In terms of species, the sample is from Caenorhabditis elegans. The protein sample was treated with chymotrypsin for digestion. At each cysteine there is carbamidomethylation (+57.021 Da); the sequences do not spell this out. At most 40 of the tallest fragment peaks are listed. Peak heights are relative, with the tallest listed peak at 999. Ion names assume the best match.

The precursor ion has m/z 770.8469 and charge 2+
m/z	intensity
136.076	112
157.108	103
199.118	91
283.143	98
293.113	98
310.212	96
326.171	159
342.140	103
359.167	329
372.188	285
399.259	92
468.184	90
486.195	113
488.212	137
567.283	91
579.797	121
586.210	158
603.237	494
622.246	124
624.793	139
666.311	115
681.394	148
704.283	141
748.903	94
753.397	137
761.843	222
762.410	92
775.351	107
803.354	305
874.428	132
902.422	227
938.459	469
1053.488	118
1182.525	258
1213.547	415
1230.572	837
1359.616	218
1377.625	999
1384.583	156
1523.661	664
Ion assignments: 938.459 y8+ | 1053.488 y9+ | 1182.525 y10+ | 1384.583 y12+ | 359.167 b3+ | 488.212 b4+ | 603.237 b5+ | 704.283 b6+ | 803.354 b7+ | 902.422 b8+ | 1230.572 b11+ | 1359.616 b12+ | 293.113 y2-H2O+ | 622.246 y5-NH3+ | 342.140 b3-NH3+ | 586.210 b5-NH3+ | 1213.547 b11-NH3+ | 874.428 a8+ | 761.843 parent-H2O++ | 136.076 Imm-Y
Possible sequences: {"RSDEDTVVRGDEY": "secure"}
Modifications: none
Precursor error: -0.6 ppm
Share of listed intensity explained: 57%
Protein: DUF5683 domain-containing protein (CELE_R144.11, Q95QB7)
Species: Caenorhabditis elegans
Cleavage: one end was not made by the enzyme